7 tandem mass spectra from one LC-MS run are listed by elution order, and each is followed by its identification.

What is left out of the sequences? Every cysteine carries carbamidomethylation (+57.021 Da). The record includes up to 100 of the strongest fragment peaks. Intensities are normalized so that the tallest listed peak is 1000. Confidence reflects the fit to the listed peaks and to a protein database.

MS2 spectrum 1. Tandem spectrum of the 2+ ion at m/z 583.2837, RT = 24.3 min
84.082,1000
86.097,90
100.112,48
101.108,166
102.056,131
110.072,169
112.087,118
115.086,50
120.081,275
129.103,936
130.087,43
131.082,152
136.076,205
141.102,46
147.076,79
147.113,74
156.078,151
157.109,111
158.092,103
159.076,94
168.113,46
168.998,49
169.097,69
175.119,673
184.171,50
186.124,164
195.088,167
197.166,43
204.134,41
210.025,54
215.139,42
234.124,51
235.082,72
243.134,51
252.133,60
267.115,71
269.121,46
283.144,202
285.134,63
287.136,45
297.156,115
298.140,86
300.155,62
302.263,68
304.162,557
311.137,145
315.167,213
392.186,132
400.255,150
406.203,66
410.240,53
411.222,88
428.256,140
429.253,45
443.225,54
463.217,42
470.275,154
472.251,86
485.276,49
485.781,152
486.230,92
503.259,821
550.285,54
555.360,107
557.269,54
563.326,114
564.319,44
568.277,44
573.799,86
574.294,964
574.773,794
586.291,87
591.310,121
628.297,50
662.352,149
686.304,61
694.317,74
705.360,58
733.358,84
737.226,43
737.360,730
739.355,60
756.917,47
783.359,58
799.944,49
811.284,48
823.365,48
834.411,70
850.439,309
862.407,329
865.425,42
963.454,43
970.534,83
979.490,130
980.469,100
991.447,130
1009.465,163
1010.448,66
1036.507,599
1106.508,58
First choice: RSVENFEER
How sure: secure, 99%
PTMs: none
Molecular formula: C48H76N16O18
Calculated mass: 1164.5523 Da
Error: +0.4 ppm
Bonds covered: 7 of 8
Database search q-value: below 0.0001
From protein: PX domain-containing protein (Esi_0055_0104, D7G4B6)
Ion assignments: 102.06 (immonium E) | 112.09 (immonium R-NH3) | 120.08 (immonium F) | 157.11 (y1-H2O) | 158.09 (y1-NH3) | 175.12 (y1) | 285.13 (b5-NH3++) | 287.14 (y2-NH3) | 304.16 (y2) | 472.25 (b4) | 568.28 (b5-H2O) | 574.77 (precursor-NH3++) | 586.29 (b5) | 694.32 (y5) | 733.36 (b6) | 823.37 (y6) | 834.41 (a7) | 862.41 (b7) | 963.45 (a8) | 991.45 (b8) | 1009.47 (y8)
Probably mixed in: KGELYAPGSSR, charge 2, m/z 582.80; its peaks: 186.12 (b2) | 315.17 (b3) | 406.20 (y4) | 503.26 (y5) | 574.29 (y6) | 662.35 (b6) | 737.36 (y7) | 850.44 (y8) | 979.49 (y9) | 1036.51 (y10)

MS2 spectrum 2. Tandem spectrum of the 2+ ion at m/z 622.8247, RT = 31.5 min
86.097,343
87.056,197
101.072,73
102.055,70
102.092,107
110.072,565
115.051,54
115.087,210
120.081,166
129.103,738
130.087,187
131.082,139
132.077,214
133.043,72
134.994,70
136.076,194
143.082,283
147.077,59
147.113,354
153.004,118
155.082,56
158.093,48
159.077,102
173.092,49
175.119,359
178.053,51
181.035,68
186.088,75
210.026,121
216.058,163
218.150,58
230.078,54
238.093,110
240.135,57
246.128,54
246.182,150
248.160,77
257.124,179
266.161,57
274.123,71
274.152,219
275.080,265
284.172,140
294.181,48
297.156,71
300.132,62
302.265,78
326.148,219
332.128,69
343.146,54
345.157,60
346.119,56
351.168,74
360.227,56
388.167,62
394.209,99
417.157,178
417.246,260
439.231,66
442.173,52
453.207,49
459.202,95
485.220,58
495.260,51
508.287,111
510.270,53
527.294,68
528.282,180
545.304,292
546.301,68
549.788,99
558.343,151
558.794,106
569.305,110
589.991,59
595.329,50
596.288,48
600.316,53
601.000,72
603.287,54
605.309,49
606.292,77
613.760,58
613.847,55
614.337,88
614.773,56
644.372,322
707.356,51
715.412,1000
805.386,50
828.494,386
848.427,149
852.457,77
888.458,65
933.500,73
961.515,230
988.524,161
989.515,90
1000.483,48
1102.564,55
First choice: AANCIAVQGNVK
How sure: secure, 99%
PTMs: only the fixed ones
Molecular formula: C51H89N17O17S
Calculated mass: 1243.6343 Da
Error: +0.4 ppm
Bonds covered: 10 of 11
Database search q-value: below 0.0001
From protein: Cyclic nucleotide-binding domain-containing protein (Esi_0090_0004, D8LTW1)
Ion assignments: 86.10 (immonium L/I) | 87.06 (immonium N) | 101.07 (immonium Q) | 115.09 (a2) | 129.10 (y1-H2O) | 130.09 (y1-NH3) | 133.04 (immonium C(cam)) | 143.08 (b2) | 147.11 (y1) | 246.18 (y2) | 257.12 (b3) | 300.13 (int. QGN) | 345.16 (int. CIA) | 346.12 (int. ANC) | 360.23 (y3) | 388.17 (int. NCI) | 417.16 (b4) | 417.25 (y4) | 459.20 (int. ANCI) | 528.28 (y5-NH3) | 545.30 (y5) | 644.37 (y6) | 715.41 (y7) | 828.49 (y8) | 988.52 (y9) | 1102.56 (y10)

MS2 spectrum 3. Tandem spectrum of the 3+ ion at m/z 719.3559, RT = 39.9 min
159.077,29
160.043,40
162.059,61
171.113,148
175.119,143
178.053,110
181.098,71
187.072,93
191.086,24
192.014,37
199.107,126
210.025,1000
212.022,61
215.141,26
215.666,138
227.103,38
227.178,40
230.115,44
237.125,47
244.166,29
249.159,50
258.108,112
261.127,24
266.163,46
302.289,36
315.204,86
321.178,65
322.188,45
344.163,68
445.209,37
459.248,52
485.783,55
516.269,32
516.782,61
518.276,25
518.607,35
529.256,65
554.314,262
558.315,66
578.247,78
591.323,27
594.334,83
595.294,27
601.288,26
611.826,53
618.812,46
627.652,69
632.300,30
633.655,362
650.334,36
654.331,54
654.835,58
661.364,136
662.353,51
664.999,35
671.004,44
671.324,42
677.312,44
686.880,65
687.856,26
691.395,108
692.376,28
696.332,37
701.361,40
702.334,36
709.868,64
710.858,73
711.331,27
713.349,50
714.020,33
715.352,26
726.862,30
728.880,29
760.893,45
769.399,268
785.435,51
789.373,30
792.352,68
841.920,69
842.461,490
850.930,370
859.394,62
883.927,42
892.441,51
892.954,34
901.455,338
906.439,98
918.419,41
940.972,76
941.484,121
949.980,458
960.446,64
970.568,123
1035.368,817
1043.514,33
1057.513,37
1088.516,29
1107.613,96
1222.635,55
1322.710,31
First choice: AGEPTYTDVDHKGGGIVHFR
How sure: secure, 99%
PTMs: none
Molecular formula: C95H142N28O30
Calculated mass: 2155.0447 Da
Error: +0.6 ppm
Bonds covered: 14 of 19
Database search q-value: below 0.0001
From protein: RRM domain-containing protein (Esi_0000_0324, D8LB97)
Ion assignments: 175.12 (y1) | 230.12 (a3) | 258.11 (b3) | 322.19 (y2) | 459.25 (y3) | 485.78 (y9++) | 554.31 (y10++) | 558.32 (y4) | 578.25 (int. PTYTD) | 611.83 (y11++) | 633.66 (y17+++) | 661.36 (y12++) | 677.31 (b13-H2O++) | 709.87 (y13-H2O++) | 713.35 (precursor-H2O+++) | 760.89 (y14-NH3++) | 769.40 (y14++) | 785.44 (y7) | 841.92 (y15-H2O++) | 842.46 (y8) | 850.93 (y15++) | 892.44 (y16-H2O++) | 901.46 (y16++) | 940.97 (y17-H2O++) | 949.98 (y17++) | 970.57 (y9) | 1107.61 (y10) | 1222.64 (y11)

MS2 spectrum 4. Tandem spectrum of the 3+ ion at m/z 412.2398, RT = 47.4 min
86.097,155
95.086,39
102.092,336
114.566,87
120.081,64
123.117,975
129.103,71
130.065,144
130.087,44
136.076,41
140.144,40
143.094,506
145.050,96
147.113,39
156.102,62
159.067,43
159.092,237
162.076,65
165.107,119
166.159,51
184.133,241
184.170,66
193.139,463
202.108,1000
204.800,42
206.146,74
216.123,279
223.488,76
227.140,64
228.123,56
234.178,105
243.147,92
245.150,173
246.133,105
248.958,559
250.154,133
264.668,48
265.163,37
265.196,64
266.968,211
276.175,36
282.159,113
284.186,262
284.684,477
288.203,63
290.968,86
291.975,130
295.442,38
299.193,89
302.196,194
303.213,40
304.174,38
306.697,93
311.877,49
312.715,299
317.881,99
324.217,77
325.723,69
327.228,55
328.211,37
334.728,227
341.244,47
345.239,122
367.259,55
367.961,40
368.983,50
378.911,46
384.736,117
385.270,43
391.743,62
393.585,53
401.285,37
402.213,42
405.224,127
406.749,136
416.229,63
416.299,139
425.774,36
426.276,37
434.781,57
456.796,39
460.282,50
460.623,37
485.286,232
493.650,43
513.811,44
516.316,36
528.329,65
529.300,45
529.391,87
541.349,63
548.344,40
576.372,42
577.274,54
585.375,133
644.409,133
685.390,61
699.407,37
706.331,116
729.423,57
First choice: RFTWDLIRK
How sure: probable, 90%
PTMs: none
Molecular formula: C58H91N17O13
Calculated mass: 1233.6982 Da
Error: -0.5 ppm
Bonds covered: 7 of 8
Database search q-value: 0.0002
Ion assignments: 86.10 (immonium L/I) | 120.08 (immonium F) | 129.10 (y1-H2O) | 130.09 (y1-NH3) | 147.11 (y1) | 159.09 (immonium W) | 265.20 (y4++) | 303.21 (y2) | 304.17 (b2) | 405.22 (b3) | 416.30 (y3) | 644.41 (y5) | 706.33 (b5)

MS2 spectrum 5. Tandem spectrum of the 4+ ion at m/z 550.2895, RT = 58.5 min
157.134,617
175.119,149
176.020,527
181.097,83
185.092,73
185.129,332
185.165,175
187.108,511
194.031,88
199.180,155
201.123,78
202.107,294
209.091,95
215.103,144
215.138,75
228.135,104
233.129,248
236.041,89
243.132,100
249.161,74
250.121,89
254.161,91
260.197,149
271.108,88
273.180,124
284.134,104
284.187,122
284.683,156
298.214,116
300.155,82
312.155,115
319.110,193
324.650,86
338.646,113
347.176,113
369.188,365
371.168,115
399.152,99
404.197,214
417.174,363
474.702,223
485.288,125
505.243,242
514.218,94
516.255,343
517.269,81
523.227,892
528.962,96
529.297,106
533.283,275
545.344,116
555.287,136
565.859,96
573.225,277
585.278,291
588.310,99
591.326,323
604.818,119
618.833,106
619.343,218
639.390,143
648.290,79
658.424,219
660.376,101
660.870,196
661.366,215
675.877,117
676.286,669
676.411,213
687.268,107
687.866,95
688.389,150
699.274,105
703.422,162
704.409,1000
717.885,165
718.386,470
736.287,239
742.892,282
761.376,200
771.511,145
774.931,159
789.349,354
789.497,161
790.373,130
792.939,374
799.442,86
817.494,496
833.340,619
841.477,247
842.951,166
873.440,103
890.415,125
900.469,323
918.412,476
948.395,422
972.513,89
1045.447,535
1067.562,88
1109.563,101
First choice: ALDVDSLYIVHVQCNRAPK
How sure: secure, 99%
PTMs: only the fixed ones
Molecular formula: C96H156N28O29S
Calculated mass: 2197.1314 Da
Error: -1.1 ppm
Bonds covered: 11 of 18
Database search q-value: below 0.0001
From protein: 60S ribosomal protein L17 (Esi_0263_0041, D7FU31)
Ion assignments: 157.13 (a2) | 185.13 (b2) | 300.16 (b3) | 533.28 (y13+++) | 555.29 (y9++) | 604.82 (y10++) | 661.37 (y11++) | 718.39 (b13-H2O++) | 742.89 (y12++) | 799.44 (y13++) | 842.95 (y14++) | 873.44 (y7) | 900.47 (y15++) | 972.51 (y8) | 1109.56 (y9)

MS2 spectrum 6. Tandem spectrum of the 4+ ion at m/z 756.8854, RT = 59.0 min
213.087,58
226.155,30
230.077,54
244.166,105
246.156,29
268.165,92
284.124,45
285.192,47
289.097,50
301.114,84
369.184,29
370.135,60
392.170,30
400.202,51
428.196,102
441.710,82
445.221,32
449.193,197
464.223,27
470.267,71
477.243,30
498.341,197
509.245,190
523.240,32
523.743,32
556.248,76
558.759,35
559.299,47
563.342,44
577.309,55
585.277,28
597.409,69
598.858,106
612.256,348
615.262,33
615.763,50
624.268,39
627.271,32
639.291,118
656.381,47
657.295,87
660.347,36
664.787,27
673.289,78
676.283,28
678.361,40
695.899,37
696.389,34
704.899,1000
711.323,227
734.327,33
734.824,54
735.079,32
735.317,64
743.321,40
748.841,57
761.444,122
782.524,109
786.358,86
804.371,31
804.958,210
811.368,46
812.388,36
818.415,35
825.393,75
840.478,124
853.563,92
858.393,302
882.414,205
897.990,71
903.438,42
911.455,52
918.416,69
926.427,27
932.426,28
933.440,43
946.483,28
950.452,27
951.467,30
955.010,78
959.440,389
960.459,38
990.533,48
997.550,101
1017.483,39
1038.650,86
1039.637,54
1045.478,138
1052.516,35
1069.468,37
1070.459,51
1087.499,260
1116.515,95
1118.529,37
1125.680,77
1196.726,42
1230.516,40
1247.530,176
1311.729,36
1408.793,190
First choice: AGPHTITM[Oxidation]GYANDASLPDASGGAAGKVPLLR
How sure: secure, 99%
PTMs: oxidation on M8
Molecular formula: C130H210N38O43S
Calculated mass: 3023.5135 Da
Error: -0.3 ppm
Bonds covered: 20 of 30
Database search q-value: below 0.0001
From protein: RHD3a, RHD3/Sey1 family GTPase involved in the ER-to-Golgi traffic (RHD3a, D8LTX2)
Ion assignments: 213.09 (int. PD) | 230.08 (int. ND) | 284.12 (int. PDA) | 285.19 (y8+++) | 301.11 (int. AND) | 441.71 (b9++) | 464.22 (b5) | 470.27 (y15+++) | 498.34 (y4) | 523.24 (b10++) | 523.74 (b10++ isotope) | 558.76 (b11++) | 559.30 (b6-H2O) | 563.34 (y12++) | 577.31 (b6) | 597.41 (y5) | 598.86 (y13++) | 660.35 (b7-H2O) | 664.79 (b13-NH3++) | 678.36 (b7) | 695.90 (y15-H2O++) | 696.39 (y15-NH3++) | 704.90 (y15++) | 743.32 (b15-H2O++) | 761.44 (y16++) | 782.52 (y7) | 804.96 (y17++) | 818.42 (b9-CH4SO) | 825.39 (b8) | 840.48 (y18++) | 853.56 (y8) | 882.41 (b9) | 897.99 (y19++) | 955.01 (y20++) | 990.53 (y21++) | 1017.48 (a10) | 1038.65 (y11) | 1045.48 (b10) | 1052.52 (b11-CH4SO) | 1116.52 (b11) | 1125.68 (y12) | 1311.73 (y14) | 1408.79 (y15)

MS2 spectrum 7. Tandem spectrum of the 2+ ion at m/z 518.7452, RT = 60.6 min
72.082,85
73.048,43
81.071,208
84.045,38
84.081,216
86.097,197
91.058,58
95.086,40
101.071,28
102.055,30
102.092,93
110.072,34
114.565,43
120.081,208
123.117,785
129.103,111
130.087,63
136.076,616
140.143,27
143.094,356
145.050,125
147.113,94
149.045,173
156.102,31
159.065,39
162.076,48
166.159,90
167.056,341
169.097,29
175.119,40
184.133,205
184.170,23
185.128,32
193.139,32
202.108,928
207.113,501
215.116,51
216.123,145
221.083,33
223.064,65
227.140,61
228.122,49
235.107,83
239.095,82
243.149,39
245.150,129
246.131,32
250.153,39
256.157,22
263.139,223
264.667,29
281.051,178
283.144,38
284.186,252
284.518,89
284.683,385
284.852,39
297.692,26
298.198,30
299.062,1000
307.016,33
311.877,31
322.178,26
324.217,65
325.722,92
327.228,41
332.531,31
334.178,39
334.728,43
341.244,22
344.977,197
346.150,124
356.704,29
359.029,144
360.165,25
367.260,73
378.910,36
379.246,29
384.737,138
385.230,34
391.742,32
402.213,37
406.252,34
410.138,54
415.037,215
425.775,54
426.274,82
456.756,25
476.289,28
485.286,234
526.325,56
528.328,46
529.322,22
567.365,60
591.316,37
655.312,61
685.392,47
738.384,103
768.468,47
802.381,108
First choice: AYFDM[Oxidation]FVK
How sure: probable, 90%
PTMs: oxidation on M5
Molecular formula: C50H69N9O13S
Calculated mass: 1035.4736 Da
Error: +2.2 ppm
Bonds covered: 3 of 7
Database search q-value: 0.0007
From protein: Peptide-methionine (S)-S-oxide reductase (Esi_0004_0262, D8LMK2)
Ion assignments: 72.08 (immonium V) | 84.08 (immonium K-NH3) | 120.08 (immonium F) | 129.10 (y1-H2O) | 130.09 (y1-NH3) | 136.08 (immonium Y) | 147.11 (y1) | 207.11 (a2) | 235.11 (b2) | 476.29 (y4-CH4SO) | 591.32 (y5-CH4SO) | 655.31 (y5) | 738.38 (y6-CH4SO) | 802.38 (y6)

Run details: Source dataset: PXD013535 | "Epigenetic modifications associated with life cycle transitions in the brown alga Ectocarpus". The sample was obtained from Ectocarpus siliculosus. The sample: strain: Ec32; material: histones from isolated nuclei; extract: acid-extracted histones, SDS-PAGE gel band, protease digest. Digestion: trypsin. The instrument in this experiment was Q Exactive HF-X; ions were fragmented by HCD.